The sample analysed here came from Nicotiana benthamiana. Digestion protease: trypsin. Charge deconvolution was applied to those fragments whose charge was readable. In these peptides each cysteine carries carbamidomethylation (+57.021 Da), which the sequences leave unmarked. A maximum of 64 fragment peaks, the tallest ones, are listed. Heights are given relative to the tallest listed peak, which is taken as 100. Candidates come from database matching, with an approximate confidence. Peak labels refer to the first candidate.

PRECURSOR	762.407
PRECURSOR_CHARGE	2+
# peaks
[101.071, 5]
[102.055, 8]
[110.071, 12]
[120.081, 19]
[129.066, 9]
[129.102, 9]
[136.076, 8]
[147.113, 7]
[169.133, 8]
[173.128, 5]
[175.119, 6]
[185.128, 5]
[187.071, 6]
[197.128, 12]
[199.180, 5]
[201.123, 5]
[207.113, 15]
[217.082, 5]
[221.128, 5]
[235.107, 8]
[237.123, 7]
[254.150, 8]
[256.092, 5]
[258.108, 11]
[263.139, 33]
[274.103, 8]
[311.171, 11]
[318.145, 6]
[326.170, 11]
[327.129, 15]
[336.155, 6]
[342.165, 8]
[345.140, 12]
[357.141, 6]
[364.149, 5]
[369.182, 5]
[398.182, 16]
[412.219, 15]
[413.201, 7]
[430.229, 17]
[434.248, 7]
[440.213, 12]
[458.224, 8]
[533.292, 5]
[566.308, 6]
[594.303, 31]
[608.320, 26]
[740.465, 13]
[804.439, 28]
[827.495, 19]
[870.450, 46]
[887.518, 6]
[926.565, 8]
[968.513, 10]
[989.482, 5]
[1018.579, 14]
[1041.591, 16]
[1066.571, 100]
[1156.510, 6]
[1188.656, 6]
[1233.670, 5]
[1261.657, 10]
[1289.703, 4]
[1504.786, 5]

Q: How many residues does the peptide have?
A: 14 residues long.

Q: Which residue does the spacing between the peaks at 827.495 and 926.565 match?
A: The match is valine (V): gap 99.070, residue mass 99.068.

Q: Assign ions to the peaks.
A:
120.081 → imm F
129.102 → y(1)-H2O
147.113 → y(1)
201.123 → y(2)-NH3
207.113 → a(2)
235.107 → b(2)
318.145 → b(3)-H2O
336.155 → b(3)
740.465 → y(7)
827.495 → y(8)
926.565 → y(9)
1041.591 → y(10)
1188.656 → y(11)
1289.703 → y(12)

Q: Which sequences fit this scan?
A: SFTFDVSPLVVNAK - confident, 99%

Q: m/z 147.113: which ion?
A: For m/z 147.113, the assignment is y(1): the last residue (K), charge 1+.

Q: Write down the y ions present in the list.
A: y1, y7, y8, y9, y10, y11 and y12.

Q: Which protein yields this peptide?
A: Uncharacterized protein LOC104213337 isoform X1 (LOC104213337, A0A1U7VGZ6, Nicotiana sylvestris), residues 862 to 875 (not unique: other genes encoding it, 1).

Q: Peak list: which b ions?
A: b2 and b3.